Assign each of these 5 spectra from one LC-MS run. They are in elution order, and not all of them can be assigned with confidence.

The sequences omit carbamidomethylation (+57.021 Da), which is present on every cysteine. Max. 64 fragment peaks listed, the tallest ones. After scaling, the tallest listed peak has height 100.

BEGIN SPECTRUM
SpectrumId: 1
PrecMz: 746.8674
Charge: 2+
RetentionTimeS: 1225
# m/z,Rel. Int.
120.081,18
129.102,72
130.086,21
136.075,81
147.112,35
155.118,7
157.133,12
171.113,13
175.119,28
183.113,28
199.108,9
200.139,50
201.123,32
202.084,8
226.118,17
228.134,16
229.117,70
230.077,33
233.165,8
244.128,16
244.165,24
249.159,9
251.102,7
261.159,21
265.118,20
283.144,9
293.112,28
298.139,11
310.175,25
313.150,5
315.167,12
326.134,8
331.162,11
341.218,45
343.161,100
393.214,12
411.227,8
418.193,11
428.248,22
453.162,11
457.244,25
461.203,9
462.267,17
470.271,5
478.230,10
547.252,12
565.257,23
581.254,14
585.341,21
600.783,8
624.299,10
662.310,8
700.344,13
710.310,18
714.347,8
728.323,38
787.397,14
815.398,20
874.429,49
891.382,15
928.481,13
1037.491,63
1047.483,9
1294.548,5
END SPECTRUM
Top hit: LDNIYSSDKFYK
Estimated confidence: confident
Formula: C69H101N15O22 | Monoisotopic mass: 1491.7246 Da | Intensity explained: 60% | Cleavages seen: 9 of 11 | Protein: Apolipoprotein B-100 (APOB, P04114) | Species: Homo sapiens
Peak identities: 147.112 [y1+]; 310.175 [y2+]; 457.244 [y3+]; 585.341 [y4+]; 787.397 [y6+]; 874.429 [y7+]; 1037.491 [y8+]; 229.117 [b2+]; 343.161 [b3+]; 129.102 [y1-H2O+]; 130.086 [y1-NH3+]; 624.299 [y10-NH3++]; 326.134 [b3-NH3+]; 201.123 [a2+]; 315.167 [a3+]; 200.139 [int(NI-CO)]; 202.084 [int(DN-CO)]; 228.134 [int(NI)]; 230.077 [int(DN)]; 244.128 [int(DK)]; 251.102 [int(YS)]; 313.150 [int(SDK-H2O)]; 331.162 [int(SDK)]; 418.193 [int(SSDK)]; 453.162 [int(YSSD)]; 478.230 [int(NIYS)]; 120.081 [immonium F]; 136.075 [immonium Y]
Probable co-eluting peptide: YEASILTHDSSIR (2+, m/z 746.37): 175.119 [y1+]; 293.112 [b2+]; 462.267 [y4+]; 714.347 [y6+]; 815.398 [y7+]; 928.481 [y8+]

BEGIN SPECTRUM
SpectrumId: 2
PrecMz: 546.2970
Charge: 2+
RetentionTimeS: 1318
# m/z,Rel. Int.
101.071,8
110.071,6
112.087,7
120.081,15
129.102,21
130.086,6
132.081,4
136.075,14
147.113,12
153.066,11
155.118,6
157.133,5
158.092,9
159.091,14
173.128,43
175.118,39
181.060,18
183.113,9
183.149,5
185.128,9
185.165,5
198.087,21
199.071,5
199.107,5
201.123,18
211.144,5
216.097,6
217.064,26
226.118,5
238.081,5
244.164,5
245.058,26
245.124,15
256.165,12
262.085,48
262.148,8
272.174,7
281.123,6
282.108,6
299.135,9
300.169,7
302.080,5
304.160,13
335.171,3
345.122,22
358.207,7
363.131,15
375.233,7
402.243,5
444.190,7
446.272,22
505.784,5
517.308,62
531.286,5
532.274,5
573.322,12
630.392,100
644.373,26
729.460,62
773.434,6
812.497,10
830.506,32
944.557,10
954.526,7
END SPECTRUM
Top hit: M[+15.9949]NTVIAALSR
Estimated confidence: confident
Formula: C45H82N14O15S | Monoisotopic mass: 1090.5805 Da | Intensity explained: 67% | Cleavages seen: 9 of 9 | Protein: Corticosteroid-binding globulin (SERPINA6, P08185) | Species: Homo sapiens
Peak identities: 175.118 [y1+]; 262.148 [y2+]; 375.233 [y3+]; 446.272 [y4+]; 517.308 [y5+]; 630.392 [y6+]; 729.460 [y7+]; 830.506 [y8+]; 944.557 [y9+]; 262.085 [b2+]; 363.131 [b3+]; 158.092 [y1-NH3+]; 245.124 [y2-NH3+]; 358.207 [y3-NH3+]; 812.497 [y8-H2O+]; 198.087 [b2-CH4SO+]; 245.058 [b2-NH3+]; 299.135 [b3-CH4SO+]; 345.122 [b3-H2O+]; 444.190 [b4-H2O+]; 157.133 [int(IA-CO)]; 173.128 [int(TV-CO)]; 183.113 [int(TV-H2O)]; 185.128 [int(IA)]; 201.123 [int(TV)]; 216.097 [int(NT)]; 256.165 [int(IAA)]; 112.087 [immonium R-NH3]

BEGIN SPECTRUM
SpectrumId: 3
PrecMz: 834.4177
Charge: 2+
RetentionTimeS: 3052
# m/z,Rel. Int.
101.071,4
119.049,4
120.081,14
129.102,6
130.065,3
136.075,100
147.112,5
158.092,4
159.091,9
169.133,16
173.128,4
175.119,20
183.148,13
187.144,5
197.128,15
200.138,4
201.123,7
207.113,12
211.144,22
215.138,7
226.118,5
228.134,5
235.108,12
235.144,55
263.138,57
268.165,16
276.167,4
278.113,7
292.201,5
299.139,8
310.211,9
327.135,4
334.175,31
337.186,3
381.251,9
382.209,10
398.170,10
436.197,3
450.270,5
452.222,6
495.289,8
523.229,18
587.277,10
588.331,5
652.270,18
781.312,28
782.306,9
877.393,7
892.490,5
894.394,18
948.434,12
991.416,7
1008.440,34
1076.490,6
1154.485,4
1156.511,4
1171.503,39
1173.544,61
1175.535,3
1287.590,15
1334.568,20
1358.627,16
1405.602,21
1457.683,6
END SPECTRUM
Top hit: LPVANPQACENWLR
Estimated confidence: confident
Formula: C73H114N22O21S | Monoisotopic mass: 1666.8250 Da | Intensity explained: 30% | Cleavages seen: 9 of 13 | Protein: Complement C1r subcomponent (C1R, P00736) | Species: Homo sapiens
Peak identities: 175.119 [y1+]; 588.331 [y4+]; 877.393 [y6+]; 948.434 [y7+]; 1076.490 [y8+]; 1173.544 [y9+]; 587.277 [y9++]; 1287.590 [y10+]; 1358.627 [y11+]; 1457.683 [y12+]; 211.144 [b2+]; 310.211 [b3+]; 381.251 [b4+]; 495.289 [b5+]; 158.092 [y1-NH3+]; 1156.511 [y9-NH3+]; 292.201 [b3-H2O+]; 183.148 [a2+]; 268.165 [int(PVA)]; 382.209 [int(PVAN)]; 101.071 [immonium Q]; 159.091 [immonium W]
Probable co-eluting peptide: VYAYYNLEESCTR (2+, m/z 834.37): 263.138 [b2+]; 276.167 [y2+]; 334.175 [b3+]; 436.197 [y3+]; 523.229 [y4+]; 652.270 [y5+]; 781.312 [y6+]; 894.394 [y7+]; 1008.440 [y8+]; 1171.503 [y9+]; 1334.568 [y10+]; 1405.602 [y11+]

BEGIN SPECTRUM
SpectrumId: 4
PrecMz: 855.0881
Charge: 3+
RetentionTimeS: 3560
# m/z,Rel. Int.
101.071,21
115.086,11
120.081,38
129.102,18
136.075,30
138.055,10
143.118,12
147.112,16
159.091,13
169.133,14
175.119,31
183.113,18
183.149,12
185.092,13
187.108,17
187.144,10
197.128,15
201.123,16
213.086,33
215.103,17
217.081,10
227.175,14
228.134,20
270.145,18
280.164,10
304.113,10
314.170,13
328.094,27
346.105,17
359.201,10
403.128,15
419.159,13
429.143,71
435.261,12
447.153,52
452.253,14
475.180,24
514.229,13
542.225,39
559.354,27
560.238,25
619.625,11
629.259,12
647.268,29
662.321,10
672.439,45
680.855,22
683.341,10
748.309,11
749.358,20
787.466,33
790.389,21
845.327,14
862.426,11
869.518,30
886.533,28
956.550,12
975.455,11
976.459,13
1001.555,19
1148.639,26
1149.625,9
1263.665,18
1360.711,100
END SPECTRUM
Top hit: [-17.0265]-QSM[+15.9949]TLSSEVQIPDFDVDLGTILR
Estimated confidence: confident
Formula: C111H179N27O40S | Monoisotopic mass: 2562.2523 Da | Intensity explained: 68% | Cleavages seen: 13 of 22 | Protein: Apolipoprotein B-100 (APOB, P04114) | Species: Homo sapiens
Peak identities: 175.119 [y1+]; 559.354 [y5+]; 672.439 [y6+]; 787.466 [y7+]; 886.533 [y8+]; 1001.555 [y9+]; 1148.639 [y10+]; 1263.665 [y11+]; 1360.711 [y12+]; 680.855 [y12++]; 346.105 [b3+]; 447.153 [b4+]; 560.238 [b5+]; 647.268 [b6+]; 435.261 [y8-NH3++]; 328.094 [b3-H2O+]; 429.143 [b4-H2O+]; 542.225 [b5-H2O+]; 629.259 [b6-H2O+]; 845.327 [b8-H2O+]; 419.159 [a4+]; 183.113 [int(LS-H2O)]; 185.092 [int(PD-CO)]; 187.108 [int(DV-CO)]; 201.123 [int(LS)]; 213.086 [int(PD)]; 215.103 [int(DV)]; 217.081 [int(SE)]; 227.175 [int(IL)]; 228.134 [int(VQ)]; 304.113 [int(SSE)]; 475.180 [int(PDFD)]; 101.071 [immonium Q]; 120.081 [immonium F]

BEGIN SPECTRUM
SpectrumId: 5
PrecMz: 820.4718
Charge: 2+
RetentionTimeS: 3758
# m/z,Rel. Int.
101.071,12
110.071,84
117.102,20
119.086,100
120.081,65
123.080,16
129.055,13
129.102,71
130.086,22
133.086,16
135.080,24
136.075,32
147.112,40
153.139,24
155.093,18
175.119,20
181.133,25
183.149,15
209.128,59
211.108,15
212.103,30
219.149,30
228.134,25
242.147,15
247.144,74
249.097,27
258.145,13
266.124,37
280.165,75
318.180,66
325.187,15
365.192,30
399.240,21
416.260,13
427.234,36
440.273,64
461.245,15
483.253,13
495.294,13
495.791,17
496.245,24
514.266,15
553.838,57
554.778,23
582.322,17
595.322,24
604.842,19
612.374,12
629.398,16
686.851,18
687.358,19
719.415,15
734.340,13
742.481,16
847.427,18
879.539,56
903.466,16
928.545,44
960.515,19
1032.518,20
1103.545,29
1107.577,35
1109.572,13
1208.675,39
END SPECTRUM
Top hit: not identified

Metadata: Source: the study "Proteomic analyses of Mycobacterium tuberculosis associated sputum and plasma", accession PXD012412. The study covers Mycobacterium tuberculosis and Homo sapiens. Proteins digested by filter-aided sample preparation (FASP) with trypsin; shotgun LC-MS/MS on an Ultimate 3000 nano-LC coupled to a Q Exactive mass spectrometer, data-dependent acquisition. Experimental condition: material: blood plasma; extract: FASP tryptic digest. The peptides come from proteins digested with trypsin. These are HCD spectra acquired on Q Exactive.